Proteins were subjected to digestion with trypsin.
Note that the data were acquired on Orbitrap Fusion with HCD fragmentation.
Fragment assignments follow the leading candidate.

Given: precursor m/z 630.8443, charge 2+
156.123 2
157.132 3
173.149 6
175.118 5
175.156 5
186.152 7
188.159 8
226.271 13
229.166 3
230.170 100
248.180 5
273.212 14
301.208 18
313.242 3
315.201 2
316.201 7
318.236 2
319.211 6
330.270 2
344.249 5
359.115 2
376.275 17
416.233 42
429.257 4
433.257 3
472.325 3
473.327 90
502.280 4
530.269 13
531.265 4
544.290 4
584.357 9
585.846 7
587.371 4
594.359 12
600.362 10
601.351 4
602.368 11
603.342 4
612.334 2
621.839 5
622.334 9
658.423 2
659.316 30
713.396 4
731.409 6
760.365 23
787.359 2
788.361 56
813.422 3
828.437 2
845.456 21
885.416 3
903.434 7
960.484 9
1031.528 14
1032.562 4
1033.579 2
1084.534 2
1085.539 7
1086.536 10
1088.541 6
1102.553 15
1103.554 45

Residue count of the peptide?
It contains 7 residues.

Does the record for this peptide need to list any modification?
Yes, the peptide is modified: a TMT 6/10/11-plex tag on the N-terminus and a TMT 6/10/11-plex tag on K7.

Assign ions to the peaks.
mz,ion
230.170,tag ion
473.327,y2
788.361,b5
416.233,b2
659.316,b4
760.365,a5
845.456,y5
301.208,b1
376.275,y1
273.212,a1
530.269,b3
602.368,y3
584.357,y3-18
622.334,p-17^2
960.484,y6
731.409,y4
621.839,p-18^2
713.396,y4-18
502.280,a3
885.416,b6
828.437,y5-17

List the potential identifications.
* (+229.16)-ADNEEPK(+229.16): secure, 99%

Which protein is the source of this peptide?
Nuclear pore complex protein Nup153 (NUP153, P49790), residues 1122 to 1128.